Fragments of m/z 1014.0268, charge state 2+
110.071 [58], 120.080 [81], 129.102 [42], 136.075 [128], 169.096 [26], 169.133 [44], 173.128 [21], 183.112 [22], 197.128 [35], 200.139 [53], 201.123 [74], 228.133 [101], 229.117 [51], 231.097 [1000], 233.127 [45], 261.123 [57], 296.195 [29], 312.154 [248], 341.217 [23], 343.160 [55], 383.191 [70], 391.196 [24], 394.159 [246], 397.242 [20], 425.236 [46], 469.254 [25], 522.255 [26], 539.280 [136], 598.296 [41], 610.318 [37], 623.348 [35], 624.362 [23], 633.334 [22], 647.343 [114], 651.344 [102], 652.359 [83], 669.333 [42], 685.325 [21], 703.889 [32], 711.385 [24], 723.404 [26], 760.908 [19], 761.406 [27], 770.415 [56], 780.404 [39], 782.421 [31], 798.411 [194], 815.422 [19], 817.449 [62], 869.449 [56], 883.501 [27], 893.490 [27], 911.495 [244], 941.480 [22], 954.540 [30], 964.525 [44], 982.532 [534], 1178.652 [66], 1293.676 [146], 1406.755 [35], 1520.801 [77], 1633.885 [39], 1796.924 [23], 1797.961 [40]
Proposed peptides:
- LSIAEHFLAPVDLNIYPD | 99%
Modified residues: none
Molecular formula: C95H143N21O28
Mass error: -1.0 ppm
Explained intensity: 89%
Bonds covered: 11 of 17
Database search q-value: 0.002
Organism: Drosophila melanogaster
Order taken from the database: L1-S2, I3-H6, P10-V11, P17-D18
Assignments: [(231.097, "y2"), (394.159, "y3"), (201.123, "b2"), (651.344, "b6"), (798.411, "b7"), (911.495, "b8"), (982.532, "b9"), (1178.652, "b11"), (1293.676, "b12"), (647.343, "b12^2"), (1406.755, "b13"), (703.889, "b13^2"), (1520.801, "b14"), (760.908, "b14^2"), (1633.885, "b15"), (817.449, "b15^2"), (183.112, "b2-H2O"), (296.195, "b3-H2O"), (633.334, "b6-H2O"), (780.404, "b7-H2O"), (893.490, "b8-H2O"), (964.525, "b9-H2O"), (173.128, "a2"), (623.348, "a6"), (770.415, "a7"), (883.501, "a8"), (954.540, "a9"), (169.096, "AP internal"), (169.133, "PV-CO internal"), (197.128, "PV internal"), (200.139, "LN-CO internal"), (228.133, "LN internal"), (229.117, "DL internal"), (233.127, "YP-CO internal"), (261.123, "YP internal"), (312.154, "PVD internal"), (341.217, "LNI internal"), (343.160, "DLN internal"), (383.191, "APVD internal"), (391.196, "NIY internal"), (425.236, "PVDL internal"), (469.254, "HFLA internal"), (539.280, "PVDLN internal"), (110.071, "immonium H"), (120.080, "immonium F"), (136.075, "immonium Y"), (761.406, "b14^2 13C")]

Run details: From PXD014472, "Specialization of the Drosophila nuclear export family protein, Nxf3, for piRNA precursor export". The sample was prepared from Drosophila melanogaster. The study asks how piRNA precursors from dual-strand clusters in Drosophila ovaries are exported from the nucleus, and identifies Bootlegger and Nxf3 as required factors. Nxf3 was immunoprecipitated from wild-type ovaries and its co-purifying proteins were identified by mass spectrometry. Cleaved with trypsin. Fragmentation was carried out by HCD, with Q Exactive HF as the instrument.